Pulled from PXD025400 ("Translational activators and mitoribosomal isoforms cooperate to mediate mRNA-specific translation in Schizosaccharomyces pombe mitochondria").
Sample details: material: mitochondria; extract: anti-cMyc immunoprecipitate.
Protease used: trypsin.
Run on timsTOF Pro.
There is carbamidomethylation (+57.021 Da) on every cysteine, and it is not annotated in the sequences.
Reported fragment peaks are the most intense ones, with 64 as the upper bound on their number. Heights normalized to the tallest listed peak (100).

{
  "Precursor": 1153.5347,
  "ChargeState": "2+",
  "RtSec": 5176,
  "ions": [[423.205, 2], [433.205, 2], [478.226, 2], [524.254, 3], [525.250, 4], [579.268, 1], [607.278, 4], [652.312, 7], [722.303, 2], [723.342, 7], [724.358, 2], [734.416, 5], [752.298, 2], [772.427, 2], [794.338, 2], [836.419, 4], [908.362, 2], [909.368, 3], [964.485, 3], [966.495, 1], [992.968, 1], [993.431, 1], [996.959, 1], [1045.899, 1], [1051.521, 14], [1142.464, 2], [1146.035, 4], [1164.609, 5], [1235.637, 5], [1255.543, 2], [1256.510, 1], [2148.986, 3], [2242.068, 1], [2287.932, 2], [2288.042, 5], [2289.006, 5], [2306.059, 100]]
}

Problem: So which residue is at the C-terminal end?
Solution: Arginine, R.

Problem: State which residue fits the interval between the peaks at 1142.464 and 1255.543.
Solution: Gap of 113.079 observed, consistent with residue mass 113.084 for leucine or isoleucine (L/I).

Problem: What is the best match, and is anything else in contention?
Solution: ASYGVEDADYAISQLAQTTM(ox)R
Match probability: 99%
Other possibilities: none in contention

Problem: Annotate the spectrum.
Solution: y3+ = 423.205, y4+ = 524.254, y5+ = 652.312, y6+ = 723.342, y7+ = 836.419, y8+ = 964.485, y9+ = 1051.521, y10+ = 1164.609, y11+ = 1235.637, y18++ = 992.968, b5+ = 478.226, b6+ = 607.278, b7+ = 722.303, b9+ = 908.362, b11+ = 1142.464, b12+ = 1255.543, y7-CH4SO+ = 772.427, precursor+ = 2306.059